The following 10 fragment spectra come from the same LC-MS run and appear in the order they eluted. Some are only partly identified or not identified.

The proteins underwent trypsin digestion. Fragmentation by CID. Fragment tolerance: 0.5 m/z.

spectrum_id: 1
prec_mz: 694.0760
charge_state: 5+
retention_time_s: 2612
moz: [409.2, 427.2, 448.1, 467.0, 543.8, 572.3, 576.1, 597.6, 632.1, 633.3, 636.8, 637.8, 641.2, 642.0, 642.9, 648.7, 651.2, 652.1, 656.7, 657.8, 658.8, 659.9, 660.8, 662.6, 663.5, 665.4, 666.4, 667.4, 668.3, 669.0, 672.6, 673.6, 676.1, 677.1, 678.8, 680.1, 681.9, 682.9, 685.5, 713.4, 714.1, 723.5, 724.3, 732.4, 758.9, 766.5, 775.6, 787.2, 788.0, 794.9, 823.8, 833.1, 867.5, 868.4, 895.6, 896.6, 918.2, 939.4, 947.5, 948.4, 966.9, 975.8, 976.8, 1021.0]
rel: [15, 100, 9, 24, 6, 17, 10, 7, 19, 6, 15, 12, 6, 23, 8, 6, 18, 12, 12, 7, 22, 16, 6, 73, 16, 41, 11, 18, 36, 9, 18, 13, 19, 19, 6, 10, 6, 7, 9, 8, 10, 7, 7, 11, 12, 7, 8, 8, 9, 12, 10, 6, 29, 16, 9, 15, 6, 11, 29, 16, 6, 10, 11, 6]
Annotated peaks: none made
ID: no reliable match

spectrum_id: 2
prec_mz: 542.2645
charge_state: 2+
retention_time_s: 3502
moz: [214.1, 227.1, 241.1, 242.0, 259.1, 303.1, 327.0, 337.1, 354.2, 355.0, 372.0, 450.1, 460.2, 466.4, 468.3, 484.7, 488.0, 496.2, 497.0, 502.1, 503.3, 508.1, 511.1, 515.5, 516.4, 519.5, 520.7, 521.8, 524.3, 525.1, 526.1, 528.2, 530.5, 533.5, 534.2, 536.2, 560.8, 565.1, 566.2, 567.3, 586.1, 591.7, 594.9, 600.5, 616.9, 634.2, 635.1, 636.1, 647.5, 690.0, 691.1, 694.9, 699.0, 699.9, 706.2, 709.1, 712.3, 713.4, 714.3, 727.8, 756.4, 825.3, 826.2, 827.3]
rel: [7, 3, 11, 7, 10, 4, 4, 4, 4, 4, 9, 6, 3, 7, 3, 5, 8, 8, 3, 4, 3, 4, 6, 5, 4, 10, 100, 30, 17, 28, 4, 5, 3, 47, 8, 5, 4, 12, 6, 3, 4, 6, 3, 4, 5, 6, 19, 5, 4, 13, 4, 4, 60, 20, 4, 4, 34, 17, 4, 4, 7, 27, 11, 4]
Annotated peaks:
303.1,y2 +QR
450.1,y3 +F
565.1,y4 +D
712.3,y5 +F
825.3,y6 +L
259.1,b2 +[Carbamidomethyl]-NS
372.0,b3 +L
634.2,b5 +FD
241.1,b2-H2O
354.2,b3-H2O
502.1,b4-NH3
533.5,parent-H2O++
713.4,y5 M+1
826.2,y6 M+1
ID: [Carbamidomethyl]-NSLFDFQR [leaning]

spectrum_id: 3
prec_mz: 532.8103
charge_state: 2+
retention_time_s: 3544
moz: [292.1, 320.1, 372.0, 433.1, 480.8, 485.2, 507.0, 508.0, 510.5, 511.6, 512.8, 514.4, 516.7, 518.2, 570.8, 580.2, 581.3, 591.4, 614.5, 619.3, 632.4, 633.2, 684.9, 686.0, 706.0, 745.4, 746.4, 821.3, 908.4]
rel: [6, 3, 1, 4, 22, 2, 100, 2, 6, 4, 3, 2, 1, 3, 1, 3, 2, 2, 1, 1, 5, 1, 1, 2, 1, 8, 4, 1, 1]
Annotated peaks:
632.4,y5
745.4,y6 +L
320.1,b2 +[Carbamidomethyl]-VY
433.1,b3 +L
580.2,b4 +F
292.1,a2
581.3,b4 M+1
633.2,y5 M+1
746.4,y6 M+1
ID: [Carbamidomethyl]-VYLFLQPK [tentative]

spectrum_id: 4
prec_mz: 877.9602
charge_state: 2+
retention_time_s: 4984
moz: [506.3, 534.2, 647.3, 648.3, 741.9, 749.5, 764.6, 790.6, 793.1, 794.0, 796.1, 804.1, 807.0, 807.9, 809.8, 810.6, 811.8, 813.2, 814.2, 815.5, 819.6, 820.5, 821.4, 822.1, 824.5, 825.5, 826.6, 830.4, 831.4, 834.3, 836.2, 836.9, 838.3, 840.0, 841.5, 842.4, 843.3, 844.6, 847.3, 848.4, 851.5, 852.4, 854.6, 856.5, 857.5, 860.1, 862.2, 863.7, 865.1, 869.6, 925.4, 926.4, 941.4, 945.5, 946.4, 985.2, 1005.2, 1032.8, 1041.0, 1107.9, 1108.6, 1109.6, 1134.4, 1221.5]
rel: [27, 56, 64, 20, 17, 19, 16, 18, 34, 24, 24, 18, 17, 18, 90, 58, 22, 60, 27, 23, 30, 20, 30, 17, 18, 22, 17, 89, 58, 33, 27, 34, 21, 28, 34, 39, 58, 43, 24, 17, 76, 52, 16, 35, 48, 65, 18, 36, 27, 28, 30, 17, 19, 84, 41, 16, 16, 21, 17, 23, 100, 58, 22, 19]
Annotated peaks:
506.3,y4
830.4,y7 +PNL
945.5,y8 +D
1108.6,y9 +Y
1221.5,y10 +I
749.5,y12++ +FE
534.2,b4
647.3,b5 +I
925.4,b7 +YD
648.3,b5 M+1
831.4,y7 M+1
926.4,b7 M+1
946.4,y8 M+1
1109.6,y9 M+1
ID: [Carbamidomethyl]-VTFEIYDPNLAFLR [doubtful]

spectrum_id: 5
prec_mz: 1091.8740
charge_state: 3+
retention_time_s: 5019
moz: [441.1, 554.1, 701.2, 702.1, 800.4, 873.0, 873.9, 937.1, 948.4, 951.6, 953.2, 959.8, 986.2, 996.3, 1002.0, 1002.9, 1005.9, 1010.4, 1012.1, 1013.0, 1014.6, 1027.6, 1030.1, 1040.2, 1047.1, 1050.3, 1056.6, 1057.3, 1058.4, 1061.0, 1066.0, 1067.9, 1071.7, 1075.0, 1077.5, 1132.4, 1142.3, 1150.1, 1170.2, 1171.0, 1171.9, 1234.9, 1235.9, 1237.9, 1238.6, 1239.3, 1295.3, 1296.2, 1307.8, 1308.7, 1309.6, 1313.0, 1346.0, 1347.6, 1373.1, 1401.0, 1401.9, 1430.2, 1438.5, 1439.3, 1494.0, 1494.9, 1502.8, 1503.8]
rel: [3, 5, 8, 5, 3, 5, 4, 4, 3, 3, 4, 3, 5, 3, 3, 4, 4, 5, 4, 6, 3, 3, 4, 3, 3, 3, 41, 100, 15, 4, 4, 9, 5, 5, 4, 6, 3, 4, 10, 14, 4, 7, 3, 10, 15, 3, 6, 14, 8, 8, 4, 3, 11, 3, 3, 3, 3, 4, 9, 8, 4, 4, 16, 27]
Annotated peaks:
873.0,y15++
986.2,y17++ +LL
1050.3,y18++ +Q
1237.9,y21++ +PDY
1295.3,y22++ +D
1346.0,y23++ +T
1438.5,y25++ +GQ
1502.8,y26++ +E
800.4,b7
1057.3,b18++
1142.3,b20++ +GL
1307.8,b23++ +DTD
ID: [Carbamidomethyl]-VIEGQTDPDYQLLGQRLEGLDTDWDALR [leaning]

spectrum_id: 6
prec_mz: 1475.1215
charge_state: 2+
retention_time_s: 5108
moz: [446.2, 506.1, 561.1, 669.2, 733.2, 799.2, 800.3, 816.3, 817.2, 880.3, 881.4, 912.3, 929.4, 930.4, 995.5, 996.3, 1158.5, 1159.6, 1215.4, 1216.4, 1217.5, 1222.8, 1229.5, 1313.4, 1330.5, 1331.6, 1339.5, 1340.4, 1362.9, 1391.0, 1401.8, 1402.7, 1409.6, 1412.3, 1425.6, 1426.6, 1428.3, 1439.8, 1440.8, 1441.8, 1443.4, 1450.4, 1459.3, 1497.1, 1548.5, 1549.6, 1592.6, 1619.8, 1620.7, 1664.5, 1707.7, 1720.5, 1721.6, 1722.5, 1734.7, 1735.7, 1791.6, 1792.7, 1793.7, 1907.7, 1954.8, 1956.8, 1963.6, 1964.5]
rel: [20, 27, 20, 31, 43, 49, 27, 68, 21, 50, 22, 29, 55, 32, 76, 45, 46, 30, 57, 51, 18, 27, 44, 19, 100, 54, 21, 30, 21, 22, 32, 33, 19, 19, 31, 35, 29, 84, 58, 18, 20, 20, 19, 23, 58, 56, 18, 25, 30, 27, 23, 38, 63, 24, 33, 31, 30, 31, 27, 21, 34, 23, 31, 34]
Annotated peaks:
446.2,y4
561.1,y5 +D
733.2,y7 +GD
880.3,y8 +F
995.5,y9 +D
1215.4,y11 +GY
1330.5,y12 +D
1548.5,y14 +AF
1720.5,y16 +GD
1791.6,y17 +A
1963.6,y19 +GD
1222.8,y23++
1339.5,y25++ +YA
506.1,b4
669.2,b5 +Y
816.3,b6 +F
929.4,b7 +I
1229.5,b11
1401.8,b13 +GD
1619.8,b15 +AF
1734.7,b16 +D
1954.8,b18 +GY
1313.4,y12-NH3
1158.5,y10 or b10
817.2,b6 M+1
881.4,y8 M+1
930.4,b7 M+1
996.3,y9 M+1
1216.4,y11 M+1
1331.6,y12 M+1
1402.7,b13 M+1
1549.6,y14 M+1
1620.7,b15 M+1
1735.7,b16 M+1
1792.7,y17 M+1
1964.5,y19 M+1
ID: [Carbamidomethyl]-LTYAYFIGGDAGDAFDGYDFGDDPSDK [leaning]

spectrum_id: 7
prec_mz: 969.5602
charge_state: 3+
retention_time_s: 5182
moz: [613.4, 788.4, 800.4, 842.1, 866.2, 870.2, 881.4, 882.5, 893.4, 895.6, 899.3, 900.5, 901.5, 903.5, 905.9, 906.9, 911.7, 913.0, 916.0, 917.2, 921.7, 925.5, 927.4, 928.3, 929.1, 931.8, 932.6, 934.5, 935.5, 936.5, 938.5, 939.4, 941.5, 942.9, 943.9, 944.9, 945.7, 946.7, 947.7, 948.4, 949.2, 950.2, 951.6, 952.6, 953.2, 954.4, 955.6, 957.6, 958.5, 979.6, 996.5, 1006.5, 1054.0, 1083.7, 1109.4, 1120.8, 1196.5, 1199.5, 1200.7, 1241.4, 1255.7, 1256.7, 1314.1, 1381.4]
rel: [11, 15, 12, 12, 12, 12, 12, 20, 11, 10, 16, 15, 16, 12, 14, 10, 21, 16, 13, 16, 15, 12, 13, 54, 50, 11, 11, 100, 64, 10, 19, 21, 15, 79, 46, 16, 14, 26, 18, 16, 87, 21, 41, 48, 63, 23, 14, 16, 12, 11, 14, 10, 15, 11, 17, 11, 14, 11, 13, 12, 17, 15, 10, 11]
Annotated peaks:
788.4,y7
901.5,y8 +I
1255.7,y11 +PKE
899.3,y16++
881.4,b7
996.5,b8 +D
613.4,b10++ +ND
939.4,b16++
979.6,b8-NH3
1256.7,y11 M+1
ID: [Carbamidomethyl]-LQILSLRDNDLISLPKEIGELTQLK [doubtful]

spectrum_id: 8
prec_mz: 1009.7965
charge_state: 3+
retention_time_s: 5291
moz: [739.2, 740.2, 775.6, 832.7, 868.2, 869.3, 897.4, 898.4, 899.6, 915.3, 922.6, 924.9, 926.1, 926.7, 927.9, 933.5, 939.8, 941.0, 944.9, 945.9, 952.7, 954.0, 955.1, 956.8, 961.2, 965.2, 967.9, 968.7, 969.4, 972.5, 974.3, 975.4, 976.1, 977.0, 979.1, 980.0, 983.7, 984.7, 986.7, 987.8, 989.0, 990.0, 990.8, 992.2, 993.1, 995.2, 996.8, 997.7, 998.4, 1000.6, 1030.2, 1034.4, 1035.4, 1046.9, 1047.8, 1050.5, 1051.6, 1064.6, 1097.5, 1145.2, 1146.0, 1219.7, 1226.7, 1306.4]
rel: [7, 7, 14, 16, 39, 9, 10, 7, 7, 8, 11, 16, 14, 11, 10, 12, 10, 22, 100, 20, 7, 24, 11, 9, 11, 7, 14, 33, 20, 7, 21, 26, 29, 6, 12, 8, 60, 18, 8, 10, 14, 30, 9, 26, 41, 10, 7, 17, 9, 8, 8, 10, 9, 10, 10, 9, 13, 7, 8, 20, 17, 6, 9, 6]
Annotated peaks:
897.4,y14++
954.0,y15++ +I
997.7,y16++ +S
1145.2,y19++ +PVV
1226.7,y20++ +Y
739.2,b6
1034.4,b9 +PVV
983.7,b17++
775.6,y12++ or y6
ID: SFVQNYPVVSIEDPFDQDD[Carbamidomethyl]WGAWQK [doubtful]; alternatively SFVQNYPVVSIEDPFDQD[Carbamidomethyl]DWGAWQK [doubtful]; alternatively SFVQNYPVVSIED[Carbamidomethyl]PFDQDDWGAWQK [doubtful]; alternatively SFVQNYPVVSIEDPFD[Carbamidomethyl]QDDWGAWQK [doubtful]
Localization is not certain.

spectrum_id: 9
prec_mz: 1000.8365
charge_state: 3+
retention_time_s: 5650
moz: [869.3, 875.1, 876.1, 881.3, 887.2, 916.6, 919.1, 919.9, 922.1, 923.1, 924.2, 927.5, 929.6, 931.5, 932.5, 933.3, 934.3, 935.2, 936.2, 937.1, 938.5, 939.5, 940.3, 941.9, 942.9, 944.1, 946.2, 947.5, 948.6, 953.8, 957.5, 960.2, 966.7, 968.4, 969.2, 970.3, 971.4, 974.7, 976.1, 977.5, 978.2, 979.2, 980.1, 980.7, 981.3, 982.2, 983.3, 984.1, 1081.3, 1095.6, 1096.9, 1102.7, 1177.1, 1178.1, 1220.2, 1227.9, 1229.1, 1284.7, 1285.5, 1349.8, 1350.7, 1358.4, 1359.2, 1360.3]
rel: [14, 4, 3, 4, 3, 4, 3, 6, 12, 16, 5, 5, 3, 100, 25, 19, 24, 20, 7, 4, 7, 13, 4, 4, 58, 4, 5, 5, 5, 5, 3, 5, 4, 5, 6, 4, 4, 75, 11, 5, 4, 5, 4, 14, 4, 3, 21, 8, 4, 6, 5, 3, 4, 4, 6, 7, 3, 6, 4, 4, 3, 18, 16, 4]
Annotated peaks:
922.1,y19++
1358.4,y26++
ID: NAVFNTYYALAVSAVTATSMSALSHPQGK selected as M+1 [tentative]

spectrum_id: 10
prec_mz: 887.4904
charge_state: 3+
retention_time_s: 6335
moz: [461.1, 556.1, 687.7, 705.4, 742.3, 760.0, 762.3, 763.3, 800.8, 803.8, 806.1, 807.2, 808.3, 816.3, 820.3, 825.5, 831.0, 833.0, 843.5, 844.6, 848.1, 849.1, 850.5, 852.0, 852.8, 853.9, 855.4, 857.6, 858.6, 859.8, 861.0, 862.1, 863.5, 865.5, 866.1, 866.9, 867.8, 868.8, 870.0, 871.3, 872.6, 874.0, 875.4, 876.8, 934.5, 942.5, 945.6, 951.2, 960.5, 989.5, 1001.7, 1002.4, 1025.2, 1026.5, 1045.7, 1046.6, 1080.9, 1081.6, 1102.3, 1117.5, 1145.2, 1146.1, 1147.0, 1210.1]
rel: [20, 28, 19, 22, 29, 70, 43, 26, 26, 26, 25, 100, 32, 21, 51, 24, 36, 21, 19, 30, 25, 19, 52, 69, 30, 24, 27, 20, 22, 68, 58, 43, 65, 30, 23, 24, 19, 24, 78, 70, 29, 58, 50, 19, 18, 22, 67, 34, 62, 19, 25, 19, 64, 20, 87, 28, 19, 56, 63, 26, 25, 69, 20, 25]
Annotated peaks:
705.4,y5
820.3,y6 +D
1117.5,y9 +ALL
859.8,y14++
960.5,y16++ +TV
1146.1,y19++ +ELE
1210.1,y20++ +K
742.3,b6
843.5,b7 +T
942.5,b8 +V
825.5,b7-H2O
ID: IEKELETVC[Carbamidomethyl]NDVLALLDK[Carbamidomethyl]FLIK [tentative]; alternatively IEKELETVC[Carbamidomethyl]NDVLALLD[Carbamidomethyl]KFLIK [doubtful]; alternatively IEKELETVC[Carbamidomethyl]ND[Carbamidomethyl]VLALLDKFLIK [doubtful]
Localization is not certain.